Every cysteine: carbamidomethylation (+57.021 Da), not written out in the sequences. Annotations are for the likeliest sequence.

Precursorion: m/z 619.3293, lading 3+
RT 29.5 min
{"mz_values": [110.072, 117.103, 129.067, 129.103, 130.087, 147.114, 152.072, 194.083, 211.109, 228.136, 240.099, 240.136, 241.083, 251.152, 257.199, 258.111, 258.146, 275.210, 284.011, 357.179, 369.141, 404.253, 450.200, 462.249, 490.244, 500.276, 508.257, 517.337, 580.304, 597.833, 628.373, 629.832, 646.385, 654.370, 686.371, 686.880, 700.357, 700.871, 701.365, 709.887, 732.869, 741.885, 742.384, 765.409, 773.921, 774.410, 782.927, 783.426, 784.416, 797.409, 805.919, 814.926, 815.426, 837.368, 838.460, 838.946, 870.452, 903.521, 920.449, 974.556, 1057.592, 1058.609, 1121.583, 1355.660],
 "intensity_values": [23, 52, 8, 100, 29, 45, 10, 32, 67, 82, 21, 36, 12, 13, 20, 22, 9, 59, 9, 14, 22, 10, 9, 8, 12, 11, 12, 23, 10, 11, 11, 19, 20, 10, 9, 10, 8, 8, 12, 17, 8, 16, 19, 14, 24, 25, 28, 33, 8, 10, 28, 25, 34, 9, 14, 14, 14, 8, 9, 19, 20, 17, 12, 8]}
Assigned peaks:
y1: 147.11
y2: 275.21
y3: 404.25
y4: 517.34
y5: 646.39
y7: 903.52
y8: 974.56
y10++: 629.83
y11++: 686.37
y13++: 814.93
b2: 228.14
b3: 357.18
y1-H2O: 129.10
y1-NH3: 130.09
y2-H2O: 257.20
y5-H2O: 628.37
y9-CH4SO: 1057.59
y10-CH4SO++: 597.83
y11-CH4SO++: 654.37
y12-NH3++: 741.89
y13-CH4SO++: 782.93
y13-H2O++: 805.92
b2-NH3: 211.11
internal-QE-H2O: 240.10
internal-EK-H2O: 240.14
internal-LH: 251.15
internal-QE: 258.11
internal-EK: 258.15
internal-EKEL: 500.28
internal-EQLH: 508.26
immonium H: 110.07
y12-NH3++ 13C: 742.38
y13-CH4SO++ 13C: 783.43
y13++ 13C: 815.43
Best hit: VQEQLHM(ox)AEKELEKK, 99%
PTMs: oxidation on M7
Molecular formula: C79H134N22O27S
From protein: Leucine zipper transcription factor-like protein 1 (LZTFL1, Q9NQ48)
Location: 250-264
Protein's organism: Homo sapiens
Precursor neutral mass: 1854.966 Da

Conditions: The sample derives from Homo sapiens. The peptides come from proteins digested with trypsin. Fragmented using HCD.